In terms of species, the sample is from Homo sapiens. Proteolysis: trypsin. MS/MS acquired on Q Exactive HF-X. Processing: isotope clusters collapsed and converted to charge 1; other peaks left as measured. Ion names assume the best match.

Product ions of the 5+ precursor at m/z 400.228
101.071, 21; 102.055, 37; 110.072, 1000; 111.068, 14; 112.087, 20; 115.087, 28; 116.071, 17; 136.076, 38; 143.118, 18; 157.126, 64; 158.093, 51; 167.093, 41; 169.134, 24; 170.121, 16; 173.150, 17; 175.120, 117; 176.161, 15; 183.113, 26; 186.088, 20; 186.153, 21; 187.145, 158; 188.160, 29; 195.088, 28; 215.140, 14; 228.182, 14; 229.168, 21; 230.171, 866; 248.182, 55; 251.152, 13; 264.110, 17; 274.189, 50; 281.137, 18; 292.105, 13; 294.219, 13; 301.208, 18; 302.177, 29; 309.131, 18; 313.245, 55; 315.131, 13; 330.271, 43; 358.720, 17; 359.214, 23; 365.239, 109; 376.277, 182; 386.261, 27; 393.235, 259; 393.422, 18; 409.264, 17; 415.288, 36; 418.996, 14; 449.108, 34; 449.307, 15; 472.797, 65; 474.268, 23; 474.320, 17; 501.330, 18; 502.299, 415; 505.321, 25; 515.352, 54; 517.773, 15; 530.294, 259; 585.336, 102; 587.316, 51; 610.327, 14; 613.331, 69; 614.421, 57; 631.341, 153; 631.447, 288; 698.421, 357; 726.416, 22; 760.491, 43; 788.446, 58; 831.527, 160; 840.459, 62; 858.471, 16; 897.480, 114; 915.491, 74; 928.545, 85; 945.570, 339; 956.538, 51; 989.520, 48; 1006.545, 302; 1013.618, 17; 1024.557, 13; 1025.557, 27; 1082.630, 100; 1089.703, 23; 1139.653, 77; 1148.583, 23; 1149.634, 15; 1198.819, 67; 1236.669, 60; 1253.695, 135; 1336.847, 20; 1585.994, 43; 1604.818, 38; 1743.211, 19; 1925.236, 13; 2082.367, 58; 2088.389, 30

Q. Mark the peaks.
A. 376.277 = y1, 631.447 = y3, 760.491 = y4, 831.527 = y5, 945.570 = y6, 1082.630 = y7, 1139.653 = y8, 1253.695 = y9, 393.235 = b1, 530.294 = b2, 631.341 = b3, 858.471 = b5, 915.491 = b6, 515.352 = y2-NH3, 614.421 = y3-NH3, 928.545 = y6-NH3, 1236.669 = y9-NH3, 613.331 = b3-H2O, 726.416 = b4-H2O, 840.459 = b5-H2O, 897.480 = b6-H2O, 517.773 = b7-H2O++, 1148.583 = b8-H2O, 1604.818 = b12-NH3, 365.239 = a1, 502.299 = a2, 158.093 = int(NA-CO), 167.093 = int(GH-CO), 186.088 = int(NA), 187.145 = int(TI-CO), 195.088 = int(GH), 215.140 = int(TI), 309.131 = int(NGH), 315.131 = int(NAE), 102.055 = imm. E, 110.072 = imm. H, 112.087 = imm. R-NH3, 136.076 = imm. Y, 230.171 = cleaved tag

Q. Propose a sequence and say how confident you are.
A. (tmt)-YHTINGHNAEVRK(tmt), probability 99%

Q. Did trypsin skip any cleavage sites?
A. Missed cleavage count: 1; located after R12.

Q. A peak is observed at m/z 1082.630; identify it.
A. That's y7 at m/z 1082.630, in other words the last 7 residues (HNAEVRK), charge 1+.

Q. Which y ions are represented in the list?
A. y1, y3, y4, y5, y6, y7, y8 and y9.